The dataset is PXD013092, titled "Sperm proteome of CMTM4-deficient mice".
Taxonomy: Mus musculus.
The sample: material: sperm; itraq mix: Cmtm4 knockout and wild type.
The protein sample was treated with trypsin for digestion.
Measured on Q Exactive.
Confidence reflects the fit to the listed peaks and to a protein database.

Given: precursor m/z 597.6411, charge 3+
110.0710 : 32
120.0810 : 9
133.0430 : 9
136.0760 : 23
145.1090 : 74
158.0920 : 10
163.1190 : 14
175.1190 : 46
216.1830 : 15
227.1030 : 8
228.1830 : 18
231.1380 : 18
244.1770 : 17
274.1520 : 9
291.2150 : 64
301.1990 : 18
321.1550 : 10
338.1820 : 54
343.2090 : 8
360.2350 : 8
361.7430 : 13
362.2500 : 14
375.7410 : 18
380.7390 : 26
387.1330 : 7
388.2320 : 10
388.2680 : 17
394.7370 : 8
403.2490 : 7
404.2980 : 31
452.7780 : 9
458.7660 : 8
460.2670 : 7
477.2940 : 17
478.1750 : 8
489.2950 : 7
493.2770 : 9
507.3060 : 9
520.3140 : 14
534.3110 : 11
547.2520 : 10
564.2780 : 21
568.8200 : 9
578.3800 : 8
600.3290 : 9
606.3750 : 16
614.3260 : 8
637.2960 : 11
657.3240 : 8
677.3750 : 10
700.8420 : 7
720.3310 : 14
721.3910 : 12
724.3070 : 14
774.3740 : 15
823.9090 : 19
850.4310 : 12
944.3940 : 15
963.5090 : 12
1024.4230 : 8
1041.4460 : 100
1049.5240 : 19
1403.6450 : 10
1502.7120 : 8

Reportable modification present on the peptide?
Yes, this peptide has an iTRAQ 4-plex tag on the N-terminus, an iTRAQ 4-plex tag on K4 and carbamidomethylation on C8.

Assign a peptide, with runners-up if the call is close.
{"[iTRAQ4plex]-VFSK[iTRAQ4plex]PGYC[Carbamidomethyl]PEYR": "99%"}

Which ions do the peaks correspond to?
120.08 is imm(F) | 133.04 is imm(C(cam)) | 136.08 is imm(Y) | 145.11 is tag ion | 158.09 is y1-NH3 | 175.12 is y1 | 216.18 is a1 | 227.10 is int. PE | 244.18 is b1 | 321.16 is y2-NH3 | 338.18 is y2 | 360.24 is int. SK[iTRAQ4plex] | 375.74 is b4++ | 387.13 is int. C[Carbamidomethyl]PE | 452.78 is b6++ | 460.27 is b3-H2O | 478.18 is int. PGYC[Carbamidomethyl] | 489.30 is int. FSK[iTRAQ4plex]-H2O | 507.31 is int. FSK[iTRAQ4plex] | 534.31 is b7++ | 547.25 is y4-NH3 | 564.28 is y4 | 614.33 is b8++ | 657.32 is y9++ | 700.84 is y10++ | 724.31 is y5 | 774.37 is y11++ | 944.39 is y7 | 1024.42 is y8-NH3 | 1041.45 is y8

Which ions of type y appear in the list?
y1, y2, y4, y5, y7, y8, y9, y10 and y11.

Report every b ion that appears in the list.
b1, b4, b6, b7 and b8.

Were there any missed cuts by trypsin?
None were missed.